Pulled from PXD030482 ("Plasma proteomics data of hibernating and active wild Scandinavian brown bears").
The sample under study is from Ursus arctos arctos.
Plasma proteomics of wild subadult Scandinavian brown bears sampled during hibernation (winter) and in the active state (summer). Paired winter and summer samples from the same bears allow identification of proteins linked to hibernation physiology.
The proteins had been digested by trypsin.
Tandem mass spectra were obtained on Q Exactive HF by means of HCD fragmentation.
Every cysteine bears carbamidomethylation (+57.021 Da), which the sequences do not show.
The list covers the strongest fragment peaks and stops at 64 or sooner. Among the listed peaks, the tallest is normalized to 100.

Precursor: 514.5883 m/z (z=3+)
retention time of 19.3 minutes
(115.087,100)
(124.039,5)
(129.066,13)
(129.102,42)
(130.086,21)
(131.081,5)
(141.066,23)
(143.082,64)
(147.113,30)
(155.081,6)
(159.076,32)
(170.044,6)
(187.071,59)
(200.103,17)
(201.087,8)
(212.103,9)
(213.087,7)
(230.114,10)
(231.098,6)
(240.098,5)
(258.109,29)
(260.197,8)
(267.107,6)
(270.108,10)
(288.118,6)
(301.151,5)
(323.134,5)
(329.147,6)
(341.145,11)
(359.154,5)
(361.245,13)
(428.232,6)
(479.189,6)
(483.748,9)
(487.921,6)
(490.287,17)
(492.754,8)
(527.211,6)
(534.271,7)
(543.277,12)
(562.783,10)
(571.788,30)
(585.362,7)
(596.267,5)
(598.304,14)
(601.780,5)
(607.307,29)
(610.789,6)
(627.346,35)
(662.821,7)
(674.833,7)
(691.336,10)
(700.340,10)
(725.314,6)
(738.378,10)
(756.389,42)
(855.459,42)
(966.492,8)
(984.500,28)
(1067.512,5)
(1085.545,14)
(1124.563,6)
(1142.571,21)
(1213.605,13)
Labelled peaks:
147.113: y1
260.197: y2
361.245: y3
490.287: y4
627.346: y5
756.389: y6
855.459: y7
428.232: y7++
984.500: y8
492.754: y8++
1085.545: y9
543.277: y9++
1142.571: y10
571.788: y10++
1213.605: y11
607.307: y11++
700.340: y13++
143.082: b2
200.103: b3
329.147: b4
129.102: y1-H2O
130.086: y1-NH3
738.378: y6-H2O
966.492: y8-H2O
483.748: y8-H2O++
534.271: y9-H2O++
1124.563: y10-H2O
562.783: y10-H2O++
598.304: y11-H2O++
662.821: y12-H2O++
691.336: y13-H2O++
115.087: a2
301.151: a4
129.066: int AG
131.081: int GT-CO
141.066: int GT-H2O
159.076: int GT
187.071: int GE
201.087: int EA
212.103: int AGT-H2O
213.087: int TE-H2O
230.114: int AGT
231.098: int TE
240.098: int AGE-H2O
258.109: int AGE
267.107: int EH
270.108: int GTE-H2O
288.118: int GTE
359.154: int EAGT
Best match: AAGEAGTEVEHETLK
Confidence in the match: 99%
Monoisotopic mass: 1540.7369 Da
Precursor mass error: +4.0 ppm
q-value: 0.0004